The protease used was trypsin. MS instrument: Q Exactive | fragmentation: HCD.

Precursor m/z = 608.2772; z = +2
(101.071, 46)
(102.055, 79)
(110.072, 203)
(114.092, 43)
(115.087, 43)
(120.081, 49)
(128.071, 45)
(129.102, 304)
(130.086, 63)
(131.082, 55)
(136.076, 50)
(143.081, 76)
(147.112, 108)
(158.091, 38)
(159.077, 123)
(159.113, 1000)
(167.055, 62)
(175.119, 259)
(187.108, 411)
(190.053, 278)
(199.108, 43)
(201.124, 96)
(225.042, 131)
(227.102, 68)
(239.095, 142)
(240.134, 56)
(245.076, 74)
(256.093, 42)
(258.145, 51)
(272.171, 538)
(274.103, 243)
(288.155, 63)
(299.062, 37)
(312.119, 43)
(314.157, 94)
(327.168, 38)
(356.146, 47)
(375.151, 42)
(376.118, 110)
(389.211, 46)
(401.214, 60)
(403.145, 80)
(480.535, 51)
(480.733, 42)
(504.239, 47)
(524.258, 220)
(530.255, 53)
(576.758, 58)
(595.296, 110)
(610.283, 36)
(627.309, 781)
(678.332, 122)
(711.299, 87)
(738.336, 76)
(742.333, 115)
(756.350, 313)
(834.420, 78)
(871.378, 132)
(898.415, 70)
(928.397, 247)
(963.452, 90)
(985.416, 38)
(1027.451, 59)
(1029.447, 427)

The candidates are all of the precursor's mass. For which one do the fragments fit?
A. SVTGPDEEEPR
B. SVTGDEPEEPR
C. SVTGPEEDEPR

Best fit: B

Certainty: 0.99
Identified fragments: 102.055 is imm E, 131.082 is internal TG-CO, 158.091 is y1-NH3, 159.077 is internal TG, 159.113 is a2, 175.119 is y1, 187.108 is b2, 199.108 is internal EP-CO, 201.124 is internal VT, 227.102 is internal EP, 240.134 is internal VTG-H2O, 245.076 is internal DE, 256.093 is internal TGD-H2O, 258.145 is internal VTG, 272.171 is y2, 274.103 is internal TGD, 288.155 is b3, 314.157 is y5++, 327.168 is b4-H2O, 356.146 is internal EPE, 401.214 is y3, 403.145 is internal TGDE, 530.255 is y4, 610.283 is y5-NH3, 627.309 is y5, 738.336 is y6-H2O, 756.350 is y6, 871.378 is y7, 928.397 is y8, 1029.447 is y9